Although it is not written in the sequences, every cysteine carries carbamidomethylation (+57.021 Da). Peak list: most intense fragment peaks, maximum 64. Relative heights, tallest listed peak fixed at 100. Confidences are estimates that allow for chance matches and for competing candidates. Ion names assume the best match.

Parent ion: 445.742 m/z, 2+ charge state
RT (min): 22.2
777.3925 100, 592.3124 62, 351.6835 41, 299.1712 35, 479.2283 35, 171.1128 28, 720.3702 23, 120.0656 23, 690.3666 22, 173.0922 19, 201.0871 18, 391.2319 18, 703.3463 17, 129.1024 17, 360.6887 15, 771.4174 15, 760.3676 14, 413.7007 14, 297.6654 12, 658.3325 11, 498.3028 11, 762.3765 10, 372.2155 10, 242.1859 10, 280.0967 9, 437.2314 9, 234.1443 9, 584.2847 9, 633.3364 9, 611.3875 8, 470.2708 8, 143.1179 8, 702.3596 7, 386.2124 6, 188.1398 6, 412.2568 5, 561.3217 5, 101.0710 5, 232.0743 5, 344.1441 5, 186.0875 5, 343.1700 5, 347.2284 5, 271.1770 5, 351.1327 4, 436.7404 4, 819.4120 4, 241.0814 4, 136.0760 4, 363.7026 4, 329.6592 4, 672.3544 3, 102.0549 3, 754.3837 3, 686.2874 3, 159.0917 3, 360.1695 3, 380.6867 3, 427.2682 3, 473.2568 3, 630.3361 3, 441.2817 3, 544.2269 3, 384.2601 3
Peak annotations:
y1	120.0656
y2	280.0967
y3	351.1327
y4	479.2283
y5	592.3124
y6	720.3702
y6 2+	360.6887
y7	777.3925
b2	171.1128
b3	299.1712
b4	412.2568
b6	611.3875
b7	771.4174
b7 2+	386.2124
y1-H2O	102.0549
y6-H2O	702.3596
y6-NH3	703.3463
y6-H2O 2+	351.6835
y7-NH3	760.3676
y7-NH3 2+	380.6867
a2	143.1179
a3	271.1770
a4	384.2601
parent-H2O 2+	436.7404
parent-NH3 2+	437.2314
int(GQ)	186.0875
int(AC)	232.0743
int(LK)	242.1859
int(KAC)	360.1695
int(GQLK)	427.2682
int(QLKA)	441.2817
int(LKAC)	473.2568
Q immonium	101.0710
Peptide: LGQLKACT
Probability correct: 99%
Molecular formula: C37H67N11O12S | Theoretical neutral mass: 889.4691 Da | Explained intensity: 67% | Backbone bonds with an ion: 7 of 7 | Measured neutral mass: 889.469 Da

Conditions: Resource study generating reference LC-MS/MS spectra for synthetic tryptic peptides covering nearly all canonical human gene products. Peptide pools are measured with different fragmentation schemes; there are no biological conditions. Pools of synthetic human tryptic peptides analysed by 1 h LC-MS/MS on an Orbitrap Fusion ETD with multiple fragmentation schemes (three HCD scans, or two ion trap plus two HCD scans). Fragmentation mode: HCD. No biological sample was used; the peptides were synthesised.